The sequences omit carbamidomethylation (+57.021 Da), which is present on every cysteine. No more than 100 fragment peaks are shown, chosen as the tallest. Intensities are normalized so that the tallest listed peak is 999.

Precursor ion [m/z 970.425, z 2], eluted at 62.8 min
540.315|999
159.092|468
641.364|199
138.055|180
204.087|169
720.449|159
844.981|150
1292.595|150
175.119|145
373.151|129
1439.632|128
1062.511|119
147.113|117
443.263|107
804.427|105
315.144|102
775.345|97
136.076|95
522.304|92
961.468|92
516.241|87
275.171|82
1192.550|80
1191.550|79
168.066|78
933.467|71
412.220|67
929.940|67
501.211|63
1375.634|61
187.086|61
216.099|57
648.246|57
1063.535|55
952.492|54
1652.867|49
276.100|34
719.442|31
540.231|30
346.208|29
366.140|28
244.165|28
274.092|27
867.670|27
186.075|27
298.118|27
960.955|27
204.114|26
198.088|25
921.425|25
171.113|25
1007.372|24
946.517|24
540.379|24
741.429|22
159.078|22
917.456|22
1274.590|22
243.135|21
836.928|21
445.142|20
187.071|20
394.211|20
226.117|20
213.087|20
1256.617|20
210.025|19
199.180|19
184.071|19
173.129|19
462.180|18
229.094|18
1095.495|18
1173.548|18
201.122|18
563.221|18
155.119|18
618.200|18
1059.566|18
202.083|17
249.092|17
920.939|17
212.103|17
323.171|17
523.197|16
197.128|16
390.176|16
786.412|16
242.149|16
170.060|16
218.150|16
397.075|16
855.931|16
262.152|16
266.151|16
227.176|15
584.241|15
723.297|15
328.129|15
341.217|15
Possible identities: {"DAWQM(ox)TEEEYTPPAGAK": "99%"}
Modifications: oxidation on M5
Formula: C84H122N20O31S
Matched intensity: 59%
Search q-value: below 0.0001
Organism: Homo sapiens
Measured neutral mass: 1938.835 Da
Order taken from the database: D1-A2
Interpreted peaks: 540.32 (y6), 159.09 (immonium W), 641.36 (y7), 1292.60 (y12), 373.15 (b3), 1439.63 (y13), 1062.51 (y10), 147.11 (y1), 443.26 (y5), 804.43 (y8), 315.14 (int(WQ)), 775.35 (y14-18^2+), 136.08 (immonium Y), 275.17 (y3), 1192.55 (y11 13C), 1191.55 (y11), 933.47 (y9), 501.21 (b4), 1375.63 (y13-64), 648.25 (b5), 276.10 (int(QM(ox))), 346.21 (y4), 1007.37 (b8), 159.08 (a2), 1274.59 (y12-18), 187.07 (b2), 394.21 (int(PPAGA)), 226.12 (int(PAG)), 462.18 (int(WQM(ox))), 1173.55 (y11-18), 201.12 (y2-17), 249.09 (int(M(ox)T)), 323.17 (int(PPAG)), 786.41 (y8-18), 218.15 (y2), 266.15 (int(PPA))

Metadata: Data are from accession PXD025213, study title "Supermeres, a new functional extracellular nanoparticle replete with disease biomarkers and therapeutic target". The material is from Homo sapiens. Proteins were subjected to digestion with trypsin. The measurements used Q Exactive Plus as the mass spectrometer and HCD for fragmentation.